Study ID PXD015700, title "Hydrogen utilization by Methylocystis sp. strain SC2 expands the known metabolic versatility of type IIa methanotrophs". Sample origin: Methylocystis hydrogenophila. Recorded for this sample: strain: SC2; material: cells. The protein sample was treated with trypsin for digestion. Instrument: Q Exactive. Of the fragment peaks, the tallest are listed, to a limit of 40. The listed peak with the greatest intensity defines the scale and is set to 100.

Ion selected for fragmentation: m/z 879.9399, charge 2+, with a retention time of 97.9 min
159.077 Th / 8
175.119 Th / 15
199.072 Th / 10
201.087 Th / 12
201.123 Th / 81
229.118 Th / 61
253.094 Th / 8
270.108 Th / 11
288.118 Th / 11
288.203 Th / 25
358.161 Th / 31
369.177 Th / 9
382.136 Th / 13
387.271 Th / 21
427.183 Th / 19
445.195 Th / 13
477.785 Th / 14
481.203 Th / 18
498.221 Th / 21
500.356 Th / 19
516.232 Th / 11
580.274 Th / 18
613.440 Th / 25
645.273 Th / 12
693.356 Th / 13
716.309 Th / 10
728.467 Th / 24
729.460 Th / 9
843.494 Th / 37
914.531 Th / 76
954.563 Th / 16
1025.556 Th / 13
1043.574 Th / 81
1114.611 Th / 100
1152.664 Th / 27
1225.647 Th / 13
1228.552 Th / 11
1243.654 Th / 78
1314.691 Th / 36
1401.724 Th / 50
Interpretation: none found
Neutral mass: 1757.865 Da